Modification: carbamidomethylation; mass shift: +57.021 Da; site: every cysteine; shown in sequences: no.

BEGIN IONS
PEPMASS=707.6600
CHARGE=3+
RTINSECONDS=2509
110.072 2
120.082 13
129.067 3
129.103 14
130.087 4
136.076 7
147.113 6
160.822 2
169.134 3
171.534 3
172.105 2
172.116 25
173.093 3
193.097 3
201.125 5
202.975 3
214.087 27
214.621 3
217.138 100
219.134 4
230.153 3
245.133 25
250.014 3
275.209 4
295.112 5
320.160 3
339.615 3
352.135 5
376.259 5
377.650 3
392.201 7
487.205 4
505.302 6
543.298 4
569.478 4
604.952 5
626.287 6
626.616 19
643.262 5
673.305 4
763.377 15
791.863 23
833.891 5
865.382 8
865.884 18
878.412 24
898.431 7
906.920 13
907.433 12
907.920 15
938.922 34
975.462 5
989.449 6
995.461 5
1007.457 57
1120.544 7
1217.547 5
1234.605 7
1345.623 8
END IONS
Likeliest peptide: MIFM(+15.99)GYQNIEDEEETKK, 0.99
Chemical formula: C91H141N21O33S2; Precursor mass error: +6.6 ppm; Cleavages seen: 12 of 16; Order not fixed by the main ion series: G5-N8
What each peak is: {"120.082": "imm F", "129.103": "y1-18", "130.087": "y1-17", "136.076": "imm Y", "147.113": "y1", "217.138": "a2", "230.153": "int TK", "245.133": "b2", "275.209": "y2", "295.112": "int FM(+15.99)", "352.135": "int FM(+15.99)G", "376.259": "y3", "392.201": "b3", "487.205": "int IEDE", "505.302": "y4", "673.305": "y11-17^2+", "763.377": "y6", "791.863": "y13^2+", "865.382": "y14^2+", "878.412": "y7", "906.920": "y15-64^2+", "938.922": "y15^2+", "989.449": "y8-18", "995.461": "y16^2+", "1007.457": "y8", "1120.544": "y9", "1217.547": "y10-17", "1345.623": "y11-17"}

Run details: Organism: Homo sapiens. The method of fragmentation was HCD.